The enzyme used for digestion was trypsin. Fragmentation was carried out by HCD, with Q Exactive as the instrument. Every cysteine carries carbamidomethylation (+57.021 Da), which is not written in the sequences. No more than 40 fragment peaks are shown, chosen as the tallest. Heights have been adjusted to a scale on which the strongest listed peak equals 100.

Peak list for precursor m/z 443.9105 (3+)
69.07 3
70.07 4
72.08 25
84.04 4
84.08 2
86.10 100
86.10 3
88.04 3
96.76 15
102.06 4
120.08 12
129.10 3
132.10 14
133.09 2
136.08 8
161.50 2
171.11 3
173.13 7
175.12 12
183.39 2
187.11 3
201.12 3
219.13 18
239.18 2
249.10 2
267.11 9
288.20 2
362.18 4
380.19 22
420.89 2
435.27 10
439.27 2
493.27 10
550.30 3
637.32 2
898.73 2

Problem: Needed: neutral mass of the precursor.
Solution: Take the m/z, subtract 1.00728, multiply what remains by 3, and you get 1328.710 Da.

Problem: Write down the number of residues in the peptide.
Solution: The peptide is 11 residues long.

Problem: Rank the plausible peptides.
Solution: EHLIISSDFLR, probability 99%

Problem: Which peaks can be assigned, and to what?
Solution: {"175.12": "y1 +R", "288.20": "y2 +L", "435.27": "y3 +F", "550.30": "y4 +D", "637.32": "y5 +S", "267.11": "b2 +EH", "380.19": "b3 +L", "493.27": "b4 +I", "249.10": "b2-H2O", "362.18": "b3-H2O", "102.06": "a1", "173.13": "int. IS-CO", "201.12": "int. IS", "84.04": "imm E-H2O", "86.10": "imm L/I", "88.04": "imm D", "120.08": "imm F"}

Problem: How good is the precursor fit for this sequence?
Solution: Calculated m/z: 443.9102; error: +0.6 ppm.

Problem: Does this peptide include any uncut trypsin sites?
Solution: It has none.

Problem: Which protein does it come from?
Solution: Peptidase M16 N-terminal domain-containing protein (TRIADDRAFT_53663, B3RPU3, Trichoplax adhaerens), residues 186 to 196.

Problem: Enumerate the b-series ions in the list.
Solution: b2, b3 and b4.